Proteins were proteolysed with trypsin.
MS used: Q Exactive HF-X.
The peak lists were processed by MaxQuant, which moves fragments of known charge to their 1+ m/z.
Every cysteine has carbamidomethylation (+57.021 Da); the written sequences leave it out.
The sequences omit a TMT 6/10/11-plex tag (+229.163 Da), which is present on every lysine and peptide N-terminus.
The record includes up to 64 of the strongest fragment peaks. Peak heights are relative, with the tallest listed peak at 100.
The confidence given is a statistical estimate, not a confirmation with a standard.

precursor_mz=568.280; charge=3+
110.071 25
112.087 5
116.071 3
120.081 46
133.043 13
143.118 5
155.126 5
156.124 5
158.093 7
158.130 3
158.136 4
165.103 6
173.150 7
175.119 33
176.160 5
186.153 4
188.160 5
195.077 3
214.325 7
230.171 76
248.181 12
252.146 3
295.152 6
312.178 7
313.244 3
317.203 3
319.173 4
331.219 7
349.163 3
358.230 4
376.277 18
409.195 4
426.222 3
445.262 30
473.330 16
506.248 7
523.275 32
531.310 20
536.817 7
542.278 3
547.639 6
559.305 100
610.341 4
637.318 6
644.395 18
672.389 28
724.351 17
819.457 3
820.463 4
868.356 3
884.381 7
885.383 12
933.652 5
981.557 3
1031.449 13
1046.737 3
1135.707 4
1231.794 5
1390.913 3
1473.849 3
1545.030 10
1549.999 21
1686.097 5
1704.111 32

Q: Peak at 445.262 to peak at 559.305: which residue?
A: The difference is 114.043, which corresponds to asparagine (N), residue mass 114.043.

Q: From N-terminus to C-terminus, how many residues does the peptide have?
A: It contains 12 residues.

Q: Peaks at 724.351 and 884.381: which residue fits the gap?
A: Measured gap 160.030 versus residue mass 160.031: a match to cysteine (C) with carbamidomethylation.

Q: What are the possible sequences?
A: TNNIFCSNPNHR, almost certain, 99%

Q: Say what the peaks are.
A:
559.31 → b(3)
230.17 → tag ion
120.08 → imm. F
175.12 → y(1)
523.28 → y(4)
445.26 → b(2)
672.39 → b(4)
110.07 → imm. H
531.31 → a(3)
644.40 → a(4)
724.35 → y(6)
1031.45 → y(8)
133.04 → imm. C(cam)
331.22 → b(1)
506.25 → y(4)-NH3
884.38 → y(7)
312.18 → y(2)
158.09 → y(1)-NH3
295.15 → y(2)-NH3
637.32 → y(5)
112.09 → imm. R-NH3
409.20 → y(3)-NH3
542.28 → b(3)-NH3
819.46 → b(5)
426.22 → y(3)
349.16 → int. PNH

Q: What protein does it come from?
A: Protein PML (PML, P29590), residues 184 to 195.